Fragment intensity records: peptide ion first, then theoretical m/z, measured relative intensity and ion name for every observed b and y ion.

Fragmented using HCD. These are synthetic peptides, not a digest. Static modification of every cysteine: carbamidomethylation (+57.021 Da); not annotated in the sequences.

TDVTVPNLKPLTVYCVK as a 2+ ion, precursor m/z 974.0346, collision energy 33
1541.857/13 b14
1530.871/37 y13
1431.803/999 y12
1334.750/44 y11
1220.707/58 y10
1107.623/148 y9
979.528/788 y8
882.475/27 y7
865.997/65 y15²⁺
816.463/30 y14²⁺
769.391/64 y6
765.939/78 y13²⁺
716.405/646 y12²⁺
668.344/49 y5
667.879/24 y11²⁺
569.275/175 y4
516.266/102 b5
417.198/534 b4
406.212/147 y3
316.150/327 b3
246.181/88 y2
217.082/283 b2
147.113/264 y1

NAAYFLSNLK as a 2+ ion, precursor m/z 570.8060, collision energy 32
1026.562/39 y9
955.525/620 y8
884.488/737 y7
721.424/727 y6
574.356/460 y5
567.256/12 b5
461.272/453 y4
442.747/27 y7²⁺
420.188/52 b4
374.240/160 y3
361.216/11 y6²⁺
260.197/78 y2
257.124/688 b3
186.087/999 b2
147.113/65 y1

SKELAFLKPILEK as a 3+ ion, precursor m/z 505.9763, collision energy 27
1127.682/4 b10
1058.661/22 y9
987.624/33 y8
917.545/15 b8
840.555/53 y7
789.451/161 b7
727.471/105 y6
714.945/24 y12²⁺
685.408/43 b12²⁺
676.366/117 b6
650.897/999 y11²⁺
620.887/24 b11²⁺
599.376/484 y5
586.376/193 y10²⁺
564.345/23 b10²⁺
529.834/125 y9²⁺
529.298/80 b5
507.803/9 b9²⁺
502.324/19 y4
494.315/89 y8²⁺
458.261/42 b4
420.781/24 y7²⁺
395.229/5 b7²⁺
389.239/46 y3
364.239/44 y6²⁺
345.177/57 b3
338.687/5 b6²⁺
300.192/107 y5²⁺
276.155/45 y2
216.134/195 b2
147.113/131 y1

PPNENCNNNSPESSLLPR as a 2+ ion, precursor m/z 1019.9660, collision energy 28
1767.760/101 b16
1601.734/45 y14
1487.691/105 y13
1367.528/130 b12
1327.660/157 y12
1213.617/169 y11
1141.433/221 b10
1099.574/265 y10
1054.401/145 b9
985.531/399 y9
971.440/999 y17²⁺
940.358/110 b8
922.913/138 y16²⁺
898.499/757 y8
826.315/90 b7
712.272/122 b6
672.404/368 y6
585.372/148 y5
552.241/207 b5
498.340/103 y4
438.198/296 b4
385.256/306 y3
309.156/152 b3
272.172/992 y2
175.119/102 y1

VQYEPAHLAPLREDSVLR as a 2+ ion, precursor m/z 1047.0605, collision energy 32
1919.002/64 b17
1619.818/418 b14
1573.881/50 y14
1219.647/49 b11
1009.510/129 b9
938.473/130 b8
933.497/92 y16²⁺
903.463/51 b16²⁺
851.965/56 y15²⁺
825.389/114 b7
787.444/999 y14²⁺
703.399/121 y12²⁺
589.330/119 y5
520.240/50 b4
474.303/946 y4
391.198/94 b3
228.134/271 b2
175.119/492 y1

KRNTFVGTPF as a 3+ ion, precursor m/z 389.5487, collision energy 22
803.452/42 b7
746.431/16 b6
647.362/13 b5
501.280/95 b9²⁺
452.754/999 b8²⁺
402.230/56 b7²⁺
373.719/24 b6²⁺
324.185/17 b5²⁺
263.139/426 y2
166.086/236 y1

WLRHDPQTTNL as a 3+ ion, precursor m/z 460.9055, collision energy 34
933.469/97 b7
805.410/60 b6
708.358/999 b5
625.307/57 b10²⁺
593.331/96 b4
568.286/67 b9²⁺
517.762/203 b8²⁺
467.238/684 b7²⁺
456.272/129 b3
403.209/276 b6²⁺
354.682/235 b5²⁺
246.145/45 y2
132.102/568 y1

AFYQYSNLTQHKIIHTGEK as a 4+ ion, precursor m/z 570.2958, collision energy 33
1062.605/100 y9
925.547/129 y8
884.971/999 y15²⁺
803.439/821 y14²⁺
797.904/77 b13²⁺
797.452/229 y7
759.923/290 y13²⁺
702.902/300 y12²⁺
684.367/313 y6
646.359/423 y11²⁺
590.316/193 y15³⁺
571.283/288 y5
569.967/224 b14³⁺
535.962/154 y14³⁺
531.806/132 y9²⁺
434.225/276 y4
431.242/81 y11³⁺
354.873/61 y9³⁺
333.177/130 y3
219.113/447 b2
147.113/286 y1

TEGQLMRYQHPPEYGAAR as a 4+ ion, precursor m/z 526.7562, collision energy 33
1125.544/23 y10
1107.525/23 b9
997.485/30 y9
979.467/11 b8
937.460/6 y16²⁺
860.426/306 y8
844.920/41 y14²⁺
816.403/4 b7
788.378/46 y13²⁺
763.373/445 y7
722.858/5 y12²⁺
668.323/107 y17³⁺
666.321/100 y6
625.309/279 y16³⁺
620.290/18 b16³⁺
606.302/24 y15³⁺
563.616/31 y14³⁺
563.275/9 y10²⁺
537.278/153 y5
525.921/21 y13³⁺
499.246/34 y9²⁺
490.237/16 b8²⁺
482.241/6 y12³⁺
430.717/999 y8²⁺
382.190/214 y7²⁺
374.215/71 y4
317.193/9 y3
288.119/5 b3
246.156/13 y2
231.098/128 b2
175.119/56 y1

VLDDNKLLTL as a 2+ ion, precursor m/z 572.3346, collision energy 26
1044.594/164 y9
1012.567/110 b9
931.509/999 y8
911.520/395 b8
816.483/126 y7
798.436/170 b7
701.456/67 y6
685.352/45 b6
587.413/25 y5
557.257/25 b5
522.800/80 y9²⁺
506.787/69 b9²⁺
466.258/5 y8²⁺
459.318/5 y4
456.263/19 b8²⁺
443.214/25 b4
399.721/18 b7²⁺
346.234/25 y3
328.187/75 b3
233.150/467 y2
213.160/429 b2
132.102/116 y1

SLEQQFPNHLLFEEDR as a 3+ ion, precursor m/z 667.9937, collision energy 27
1416.691/19 y11
1269.622/207 y10
1172.569/28 y9
1058.526/51 y8
921.468/98 y7
901.429/999 y14²⁺
836.908/243 y13²⁺
808.384/233 y6
772.878/186 y12²⁺
733.352/41 b6
708.849/663 y11²⁺
695.299/262 y5
635.315/744 y10²⁺
597.799/20 b10²⁺
586.788/54 y9²⁺
586.283/54 b5
548.231/85 y4
541.257/21 b9²⁺
529.767/108 y8²⁺
458.225/53 b4
419.188/48 y3
330.166/130 b3
290.146/62 y2
201.123/435 b2
175.119/80 y1

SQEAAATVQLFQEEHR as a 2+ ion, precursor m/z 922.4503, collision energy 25
1428.723/336 y12
1357.686/539 y11
1286.649/908 y10
1185.601/579 y9
1086.533/999 y8
958.474/406 y7
845.390/472 y6
814.905/546 y14²⁺
750.384/253 y13²⁺
714.865/277 y12²⁺
698.322/425 y5
659.299/146 b7
570.263/129 y4
558.252/250 b6
487.215/297 b5
441.220/99 y3
416.178/130 b4
345.140/137 b3
312.178/121 y2
216.098/287 b2
175.119/121 y1

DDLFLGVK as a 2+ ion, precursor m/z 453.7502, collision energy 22
791.466/38 y7
760.388/9 b7
676.439/735 y6
661.319/17 b6
604.298/22 b5
563.355/999 y5
491.214/76 b4
416.287/462 y4
396.237/25 y7²⁺
344.145/286 b3
338.723/147 y6²⁺
303.203/326 y3
282.181/5 y5²⁺
246.181/36 y2
231.061/710 b2
147.113/156 y1

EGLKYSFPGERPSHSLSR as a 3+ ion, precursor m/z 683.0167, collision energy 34
922.467/43 b8
874.447/319 y15²⁺
810.400/999 y14²⁺
783.411/115 y7
728.868/556 y13²⁺
686.358/46 y6
685.352/154 y12²⁺
611.818/319 y11²⁺
591.314/50 b5
470.260/50 y8²⁺
187.071/110 b2
175.119/210 y1